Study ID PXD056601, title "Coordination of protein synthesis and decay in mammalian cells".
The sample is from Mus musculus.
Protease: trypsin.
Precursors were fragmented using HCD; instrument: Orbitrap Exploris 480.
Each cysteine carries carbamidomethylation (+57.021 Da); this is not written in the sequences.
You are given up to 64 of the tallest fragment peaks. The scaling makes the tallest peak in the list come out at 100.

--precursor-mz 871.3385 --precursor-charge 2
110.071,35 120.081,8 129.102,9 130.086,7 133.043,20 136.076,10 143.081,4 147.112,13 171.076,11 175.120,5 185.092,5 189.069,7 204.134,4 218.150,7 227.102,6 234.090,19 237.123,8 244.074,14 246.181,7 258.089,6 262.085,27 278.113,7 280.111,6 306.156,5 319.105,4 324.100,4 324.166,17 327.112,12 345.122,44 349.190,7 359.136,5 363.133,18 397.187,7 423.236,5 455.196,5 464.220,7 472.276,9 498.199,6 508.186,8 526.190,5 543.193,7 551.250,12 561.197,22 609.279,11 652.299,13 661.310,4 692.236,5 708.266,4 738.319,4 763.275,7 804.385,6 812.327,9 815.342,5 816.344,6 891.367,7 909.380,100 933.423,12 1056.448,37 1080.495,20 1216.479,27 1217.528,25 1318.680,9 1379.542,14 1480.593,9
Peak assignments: y1 = 147.112 | y2 = 218.150 | y3 = 349.190 | y4 = 464.220 | y5 = 551.250 | y6 = 652.299 | y7 = 812.327 | y8 = 909.380 | y8(2+) = 455.196 | y9 = 1056.448 | y10 = 1216.479 | y11 = 1379.542 | y12 = 1480.593 | b2 = 262.085 | b3 = 363.133 | y1-H2O = 129.102 | y1-NH3 = 130.086 | y8-H2O = 891.367 | b2-H2O = 244.074 | b3-H2O = 345.122 | b4-H2O = 508.186 | a1 = 133.043 | a2 = 234.090 | PC internal = 258.089 | YC internal = 324.100 | PCT internal = 359.136 | PCTSD internal = 561.197 | PCTSDM internal = 692.236 | imm(F) = 120.081 | imm(Y) = 136.076
Proposed peptide: CTTYCFPCTSDMAK (99%)
Precursor mass error: +0.5 ppm
Intensity explained: 62%
Cleavages seen: 12 of 13
Source protein: SEC24 homolog D, COPII coat complex component (Sec24d, Q6NXL1)
Neutral mass: 1740.662 Da
Probable co-eluting peptide: GYGFVHFETQEAAER, charge 2, m/z 870.90; its peaks: y1 = 175.120 | b3 = 278.113 | b6 = 661.310 | y7 = 804.385 | y8 = 933.423 | y9 = 1080.495